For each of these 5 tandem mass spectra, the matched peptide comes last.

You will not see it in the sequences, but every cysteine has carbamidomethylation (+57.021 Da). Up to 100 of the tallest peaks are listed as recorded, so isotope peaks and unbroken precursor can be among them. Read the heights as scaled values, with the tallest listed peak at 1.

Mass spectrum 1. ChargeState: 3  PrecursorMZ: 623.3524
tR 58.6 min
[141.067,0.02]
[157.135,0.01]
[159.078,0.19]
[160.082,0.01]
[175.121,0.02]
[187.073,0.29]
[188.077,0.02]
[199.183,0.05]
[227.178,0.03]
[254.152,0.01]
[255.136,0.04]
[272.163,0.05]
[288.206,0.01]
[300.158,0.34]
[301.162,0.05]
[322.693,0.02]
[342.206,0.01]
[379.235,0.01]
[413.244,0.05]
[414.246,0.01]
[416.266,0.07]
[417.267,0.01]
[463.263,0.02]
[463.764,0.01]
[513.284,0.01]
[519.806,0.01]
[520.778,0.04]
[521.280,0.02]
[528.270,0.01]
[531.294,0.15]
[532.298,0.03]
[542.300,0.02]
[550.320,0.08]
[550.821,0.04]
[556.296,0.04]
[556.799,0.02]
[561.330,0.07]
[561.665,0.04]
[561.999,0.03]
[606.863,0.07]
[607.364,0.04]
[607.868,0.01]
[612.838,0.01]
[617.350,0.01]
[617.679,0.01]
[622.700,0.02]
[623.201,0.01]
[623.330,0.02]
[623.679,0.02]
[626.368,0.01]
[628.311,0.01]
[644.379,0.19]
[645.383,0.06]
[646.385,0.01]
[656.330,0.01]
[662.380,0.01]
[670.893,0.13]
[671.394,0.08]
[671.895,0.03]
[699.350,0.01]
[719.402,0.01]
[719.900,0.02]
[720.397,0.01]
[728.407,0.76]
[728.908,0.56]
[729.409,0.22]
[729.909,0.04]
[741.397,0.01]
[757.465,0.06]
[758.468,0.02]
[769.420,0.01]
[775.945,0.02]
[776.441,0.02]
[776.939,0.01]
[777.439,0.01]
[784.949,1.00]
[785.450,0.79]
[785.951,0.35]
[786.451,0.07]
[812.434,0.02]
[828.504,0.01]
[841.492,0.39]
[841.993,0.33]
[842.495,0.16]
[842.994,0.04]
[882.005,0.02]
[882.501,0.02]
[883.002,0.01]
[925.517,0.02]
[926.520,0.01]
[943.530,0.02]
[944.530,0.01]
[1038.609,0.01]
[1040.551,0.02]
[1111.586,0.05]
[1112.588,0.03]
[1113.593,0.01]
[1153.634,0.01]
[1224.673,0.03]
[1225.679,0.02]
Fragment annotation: y15++ at 841.492, b2 +DA at 187.073, b3 +L at 300.158, b4 +L at 413.244, b5 +D at 528.270, b6 +Q at 656.330, b7 +I at 769.420, b8 +R at 925.517, b8++ at 463.263, y13-NH3++ at 719.900, y14-NH3++ at 776.441, a2 at 159.078, a3 at 272.163, p-H2O+++ at 617.350, int(LL-CO) at 199.183, int(LL) at 227.178, int(LLD) at 342.206, int(DQIR) at 513.284, a2 13C at 160.082, b2 13C at 188.077, b3 13C at 301.162, b4 13C at 414.246, b8++ 13C at 463.764, p-H2O+++ 13C at 617.679, y13-NH3++ 13C at 720.397, y14-NH3++ 13C at 776.939, y14-NH3++ 13C2 at 777.439, y15++ 13C at 841.993, y15++ 13C2 at 842.495, y15++ 13C3 at 842.994, b8 13C at 926.520
Likeliest peptide: DALLDQIRQGIQLKSVA
Posterior probability: 85%
Species: Homo sapiens

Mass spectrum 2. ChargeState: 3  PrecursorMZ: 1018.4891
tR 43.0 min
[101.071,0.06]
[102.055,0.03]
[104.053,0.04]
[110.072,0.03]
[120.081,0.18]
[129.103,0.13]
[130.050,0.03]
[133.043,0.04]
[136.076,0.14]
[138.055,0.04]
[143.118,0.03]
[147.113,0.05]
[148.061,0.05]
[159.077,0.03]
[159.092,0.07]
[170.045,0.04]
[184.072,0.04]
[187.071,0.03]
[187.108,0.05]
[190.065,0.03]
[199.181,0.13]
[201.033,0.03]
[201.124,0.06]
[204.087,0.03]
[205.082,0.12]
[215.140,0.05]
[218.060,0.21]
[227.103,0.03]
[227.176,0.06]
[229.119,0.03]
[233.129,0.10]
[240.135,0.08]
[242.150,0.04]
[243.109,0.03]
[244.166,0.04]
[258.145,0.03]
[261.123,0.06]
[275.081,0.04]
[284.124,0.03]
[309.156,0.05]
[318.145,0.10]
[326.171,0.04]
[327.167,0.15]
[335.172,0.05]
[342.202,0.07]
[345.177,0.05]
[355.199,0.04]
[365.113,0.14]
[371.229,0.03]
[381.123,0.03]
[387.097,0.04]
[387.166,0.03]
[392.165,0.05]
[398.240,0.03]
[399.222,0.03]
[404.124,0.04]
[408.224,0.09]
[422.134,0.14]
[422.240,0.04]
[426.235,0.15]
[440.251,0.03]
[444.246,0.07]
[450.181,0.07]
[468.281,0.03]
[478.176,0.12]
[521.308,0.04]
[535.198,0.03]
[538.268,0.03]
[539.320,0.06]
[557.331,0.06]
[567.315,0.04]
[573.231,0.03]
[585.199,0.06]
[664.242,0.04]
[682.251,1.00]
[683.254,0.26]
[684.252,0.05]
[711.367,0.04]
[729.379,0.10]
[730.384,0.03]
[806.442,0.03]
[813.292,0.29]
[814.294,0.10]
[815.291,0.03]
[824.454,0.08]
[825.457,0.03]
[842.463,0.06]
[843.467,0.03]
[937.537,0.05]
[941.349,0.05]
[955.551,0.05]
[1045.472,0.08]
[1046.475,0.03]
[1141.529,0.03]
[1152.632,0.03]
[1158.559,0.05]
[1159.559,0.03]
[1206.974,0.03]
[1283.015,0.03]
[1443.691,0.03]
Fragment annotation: y1 +E at 148.061, y2 +G at 205.082, y3 +C at 365.113, y4 +G at 422.134, y5 +Y at 585.199, y6 +P at 682.251, y7 +M at 813.292, y8 +Q at 941.349, b2 +AS at 159.077, b3 +V at 258.145, b4 +S at 345.177, b5 +V at 444.246, b6 +L at 557.331, b8 +GD at 729.379, b9 +I at 842.463, b10 +L at 955.551, y1-H2O at 130.050, y2-H2O at 187.071, y4-H2O at 404.124, y6-H2O at 664.242, b3-H2O at 240.135, b4-H2O at 327.167, b5-H2O at 426.235, b6-H2O at 539.320, b8-H2O at 711.367, b9-H2O at 824.454, b10-H2O at 937.537, b13-H2O at 1152.632, int(SV) at 187.108, int(GC-CO) at 190.065, int(IL-CO) at 199.181, int(DI-CO) at 201.124, int(GC) at 218.060, int(IL) at 227.176, int(DI) at 229.119, int(PY-CO) at 233.129, int(LQ) at 242.150, int(QN) at 243.109, int(PY) at 261.123, int(GCG) at 275.081, int(PYG) at 318.145, int(DIL) at 342.202, int(ILGS) at 371.229, int(YGC) at 381.123, int(MPY) at 392.165, int(LGDI) at 399.222, int(PYGC) at 478.176, int(PYGCG) at 535.198, immonium Q at 101.071, immonium E at 102.055, immonium M at 104.053, immonium C(cam) at 133.043, immonium Y at 136.076, y6 13C at 683.254, y6 13C2 at 684.252, b8 13C at 730.384, y7 13C at 814.294, y7 13C2 at 815.291, b9-H2O 13C at 825.457, b9 13C at 843.467
Likeliest peptide: ASVSVLGDILGSAMQNTQNLLQMPYGCGE
Posterior probability: 99%
Species: Homo sapiens

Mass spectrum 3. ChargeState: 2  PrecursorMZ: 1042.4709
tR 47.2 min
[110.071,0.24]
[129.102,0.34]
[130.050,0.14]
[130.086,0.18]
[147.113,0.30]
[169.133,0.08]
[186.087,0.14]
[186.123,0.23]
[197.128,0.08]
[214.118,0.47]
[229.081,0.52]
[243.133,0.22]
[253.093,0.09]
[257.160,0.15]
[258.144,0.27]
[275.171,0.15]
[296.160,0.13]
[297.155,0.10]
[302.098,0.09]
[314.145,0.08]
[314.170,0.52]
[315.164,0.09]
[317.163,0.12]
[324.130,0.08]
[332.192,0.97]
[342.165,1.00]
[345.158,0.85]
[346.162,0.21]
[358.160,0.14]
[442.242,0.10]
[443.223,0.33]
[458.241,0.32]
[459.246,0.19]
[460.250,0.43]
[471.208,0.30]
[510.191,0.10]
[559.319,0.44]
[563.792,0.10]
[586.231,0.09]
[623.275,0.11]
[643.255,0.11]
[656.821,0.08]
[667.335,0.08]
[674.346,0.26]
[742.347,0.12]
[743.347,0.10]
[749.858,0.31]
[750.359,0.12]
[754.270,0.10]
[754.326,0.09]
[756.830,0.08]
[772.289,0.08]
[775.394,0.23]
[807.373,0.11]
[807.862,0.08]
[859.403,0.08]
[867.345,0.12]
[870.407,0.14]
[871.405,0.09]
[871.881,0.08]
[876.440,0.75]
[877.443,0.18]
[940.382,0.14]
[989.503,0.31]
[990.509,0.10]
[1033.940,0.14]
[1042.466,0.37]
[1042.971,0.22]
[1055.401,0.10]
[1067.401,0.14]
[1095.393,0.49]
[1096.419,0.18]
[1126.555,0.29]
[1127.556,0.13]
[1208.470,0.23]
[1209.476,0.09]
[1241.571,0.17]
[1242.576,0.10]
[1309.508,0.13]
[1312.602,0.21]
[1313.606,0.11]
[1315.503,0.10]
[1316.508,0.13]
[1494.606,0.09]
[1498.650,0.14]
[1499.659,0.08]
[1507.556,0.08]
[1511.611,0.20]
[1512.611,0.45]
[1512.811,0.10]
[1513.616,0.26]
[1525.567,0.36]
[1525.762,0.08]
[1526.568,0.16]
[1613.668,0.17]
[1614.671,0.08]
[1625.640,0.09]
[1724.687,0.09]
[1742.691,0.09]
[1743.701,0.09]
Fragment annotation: y1 +K at 147.113, y2 +Q at 275.171, y3 +G at 332.192, y4 +Q at 460.250, y5 +V at 559.319, y6 +D at 674.346, y7 +T at 775.394, y8 +T at 876.440, y10++ +HI at 563.792, y12++ +AD at 656.821, y14++ +GE at 749.858, y15++ +D at 807.373, b2 +[Acetyl]-GE at 229.081, b3 +I at 342.165, b4 +E at 471.208, b5 +D at 586.231, b6 +G at 643.255, y1-H2O at 129.102, y1-NH3 at 130.086, y2-H2O at 257.160, y2-NH3 at 258.144, y3-NH3 at 315.164, y4-H2O at 442.242, y4-NH3 at 443.223, a3 at 314.170, p++ at 1042.466, int(QG) at 186.087, int(EI) at 243.133, int(DH) at 253.093, int(EDG) at 302.098, int(QGQ) at 314.145, int(ADH) at 324.130, int(IED) at 358.160, immonium H at 110.071, y14++ 13C at 750.359, y8 13C at 877.443, p++ 13C at 1042.971
Likeliest peptide: [Acetyl]-GEIEDGEADHITTDVQGQK
Posterior probability: 99%
Species: Homo sapiens

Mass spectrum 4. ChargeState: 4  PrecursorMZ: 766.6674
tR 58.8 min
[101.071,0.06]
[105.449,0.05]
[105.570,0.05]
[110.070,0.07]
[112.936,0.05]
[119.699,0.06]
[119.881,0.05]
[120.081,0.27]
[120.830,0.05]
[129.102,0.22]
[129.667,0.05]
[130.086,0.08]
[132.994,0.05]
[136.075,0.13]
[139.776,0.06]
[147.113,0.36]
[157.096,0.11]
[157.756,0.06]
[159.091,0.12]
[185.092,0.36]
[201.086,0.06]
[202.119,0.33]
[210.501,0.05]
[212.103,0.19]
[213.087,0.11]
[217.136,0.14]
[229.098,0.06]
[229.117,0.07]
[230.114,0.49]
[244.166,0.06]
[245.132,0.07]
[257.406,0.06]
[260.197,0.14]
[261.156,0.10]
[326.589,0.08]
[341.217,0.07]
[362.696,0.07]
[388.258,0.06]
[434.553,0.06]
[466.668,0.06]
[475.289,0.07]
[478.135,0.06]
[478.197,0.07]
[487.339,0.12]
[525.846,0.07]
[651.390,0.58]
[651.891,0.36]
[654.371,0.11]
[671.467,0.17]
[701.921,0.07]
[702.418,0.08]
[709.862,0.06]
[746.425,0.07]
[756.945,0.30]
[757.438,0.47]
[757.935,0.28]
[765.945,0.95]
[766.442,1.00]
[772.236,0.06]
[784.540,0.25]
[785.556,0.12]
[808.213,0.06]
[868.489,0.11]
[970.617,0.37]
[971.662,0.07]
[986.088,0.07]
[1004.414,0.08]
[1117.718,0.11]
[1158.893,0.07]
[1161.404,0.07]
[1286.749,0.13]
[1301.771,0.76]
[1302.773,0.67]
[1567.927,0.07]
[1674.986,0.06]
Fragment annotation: y1 +K at 147.113, y2 +L at 260.197, y4 +RA at 487.339, y4++ at 244.166, y6 +LA at 671.467, y7 +I at 784.540, y8 +W at 970.617, y11 +PSF at 1301.771, y11++ at 651.390, y12++ +T at 701.921, b1 +[Carbamyl]-I at 157.096, y1-NH3 at 130.086, y13-H2O++ at 756.945, y13-NH3++ at 757.438, a1 at 129.102, int(PS) at 185.092, int(QT-CO) at 202.119, int(QT-H2O) at 212.103, int(QT) at 230.114, int(INI) at 341.217, immonium Q at 101.071, immonium F at 120.081, immonium W at 159.091, y11++ 13C at 651.891, y12++ 13C at 702.418, y13-NH3++ 13C at 757.935, y11 13C at 1302.773
Likeliest peptide: [Carbamyl]-IFNDDRCINITKQTPSFWILARALK
Posterior probability: 90%
Species: Homo sapiens

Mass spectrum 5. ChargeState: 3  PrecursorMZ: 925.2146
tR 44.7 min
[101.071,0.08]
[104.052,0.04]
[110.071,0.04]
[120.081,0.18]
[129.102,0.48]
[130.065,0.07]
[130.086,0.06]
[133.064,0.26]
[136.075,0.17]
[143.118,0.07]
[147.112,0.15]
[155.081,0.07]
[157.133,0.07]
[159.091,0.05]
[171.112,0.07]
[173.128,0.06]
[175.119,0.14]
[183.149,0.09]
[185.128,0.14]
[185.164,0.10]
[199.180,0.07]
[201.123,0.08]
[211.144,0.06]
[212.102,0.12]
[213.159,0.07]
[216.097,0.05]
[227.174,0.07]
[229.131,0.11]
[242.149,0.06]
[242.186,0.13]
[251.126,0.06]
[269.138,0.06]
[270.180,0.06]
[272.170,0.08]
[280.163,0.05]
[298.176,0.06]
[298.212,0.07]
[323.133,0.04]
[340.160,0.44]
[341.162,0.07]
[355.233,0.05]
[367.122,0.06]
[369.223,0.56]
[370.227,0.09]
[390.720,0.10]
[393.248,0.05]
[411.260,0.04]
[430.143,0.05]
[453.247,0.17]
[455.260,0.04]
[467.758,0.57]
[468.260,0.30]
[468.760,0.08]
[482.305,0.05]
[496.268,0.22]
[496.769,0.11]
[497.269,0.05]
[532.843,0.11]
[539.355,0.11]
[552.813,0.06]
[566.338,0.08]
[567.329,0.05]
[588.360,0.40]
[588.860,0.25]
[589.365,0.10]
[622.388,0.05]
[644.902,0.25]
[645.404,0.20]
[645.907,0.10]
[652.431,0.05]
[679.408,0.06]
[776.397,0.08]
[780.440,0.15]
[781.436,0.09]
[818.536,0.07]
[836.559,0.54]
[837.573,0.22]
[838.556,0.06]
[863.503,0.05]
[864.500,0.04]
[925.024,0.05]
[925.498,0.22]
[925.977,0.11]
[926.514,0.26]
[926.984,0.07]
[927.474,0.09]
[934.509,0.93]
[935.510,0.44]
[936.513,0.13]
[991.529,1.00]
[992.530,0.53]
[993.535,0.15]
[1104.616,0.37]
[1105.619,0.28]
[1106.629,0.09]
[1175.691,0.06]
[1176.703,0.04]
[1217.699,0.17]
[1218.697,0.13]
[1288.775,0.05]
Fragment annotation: y1 +R at 175.119, y2 +P at 272.170, y3 +P at 369.223, y4 +L at 482.305, y7 +PSN at 780.440, y7++ at 390.720, y9 +PG at 934.509, y9++ at 467.758, y10 +G at 991.529, y10++ at 496.268, y11 +L at 1104.616, y11++ at 552.813, y12 +L at 1217.699, int(GPG) at 212.102, int(PLS-H2O) at 280.163, int(PLS) at 298.176, int(ALL) at 298.212, int(PNQ) at 340.160, int(QLL) at 355.233, int(PLSI) at 411.260, int(IPNQ) at 453.247, int(PNQLLL) at 679.408, immonium Q at 101.071, int(PNQ) 13C at 341.162, y3 13C at 370.227, y9++ 13C at 468.260, y9++ 13C2 at 468.760, y10++ 13C at 496.769, y10++ 13C2 at 497.269, y7 13C at 781.436, y9 13C at 935.510, y9 13C2 at 936.513, y10 13C at 992.530, y10 13C2 at 993.535, y11 13C at 1105.619, y11 13C2 at 1106.629, y12 13C at 1218.697
Likeliest peptide: [Carbamyl]-PKALLKPLSIPNQLLLGPGPSNLPPR
Posterior probability: 90%
Species: Homo sapiens

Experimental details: The specimen is from Homo sapiens. Fragmentation technique: HCD.